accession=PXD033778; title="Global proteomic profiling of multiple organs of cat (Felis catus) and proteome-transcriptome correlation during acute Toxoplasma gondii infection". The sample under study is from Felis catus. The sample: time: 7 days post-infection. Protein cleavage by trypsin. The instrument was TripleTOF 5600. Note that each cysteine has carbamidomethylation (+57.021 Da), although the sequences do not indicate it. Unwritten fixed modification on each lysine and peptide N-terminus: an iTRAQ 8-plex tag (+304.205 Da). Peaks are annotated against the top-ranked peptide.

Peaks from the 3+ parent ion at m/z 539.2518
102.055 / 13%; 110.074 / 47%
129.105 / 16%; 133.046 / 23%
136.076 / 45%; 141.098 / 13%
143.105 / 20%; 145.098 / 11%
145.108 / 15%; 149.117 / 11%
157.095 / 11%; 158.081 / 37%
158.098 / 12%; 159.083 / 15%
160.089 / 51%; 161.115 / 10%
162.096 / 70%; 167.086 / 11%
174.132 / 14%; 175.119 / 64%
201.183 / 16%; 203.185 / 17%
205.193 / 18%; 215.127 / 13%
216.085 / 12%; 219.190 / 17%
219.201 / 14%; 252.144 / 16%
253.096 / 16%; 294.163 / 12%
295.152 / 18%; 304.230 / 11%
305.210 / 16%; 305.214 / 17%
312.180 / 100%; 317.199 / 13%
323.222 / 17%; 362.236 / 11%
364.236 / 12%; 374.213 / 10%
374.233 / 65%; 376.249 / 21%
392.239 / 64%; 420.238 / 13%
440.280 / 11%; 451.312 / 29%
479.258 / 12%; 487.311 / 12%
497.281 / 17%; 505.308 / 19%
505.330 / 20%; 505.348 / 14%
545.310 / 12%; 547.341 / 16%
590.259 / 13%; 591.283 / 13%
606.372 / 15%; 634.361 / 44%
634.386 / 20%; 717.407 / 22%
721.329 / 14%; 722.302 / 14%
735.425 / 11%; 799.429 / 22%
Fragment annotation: 102.06 (imm(E)), 136.08 (imm(Y)), 175.12 (y1), 295.15 (y2-17), 305.21 (cleaved tag), 312.18 (y2), 392.24 (b1), 487.31 (b2-18), 505.33 (b2), 590.26 (y4), 606.37 (a3), 634.36 (b3), 717.41 (b4-18), 721.33 (b9^2), 735.43 (b4)
Suggested sequence: SLETCMYDHR
How sure: 0.99
Mods: only the fixed ones | Chemical formula: C60[13C]7H106N19[15N]O22S2 | Share of listed intensity explained: 34% | Backbone bonds with an ion: 7 of 9 | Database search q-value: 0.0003 | Protein: AAA+ ATPase domain-containing protein (DYNC1H1, A0ABI7XU61) | Measured neutral mass: 1614.734 Da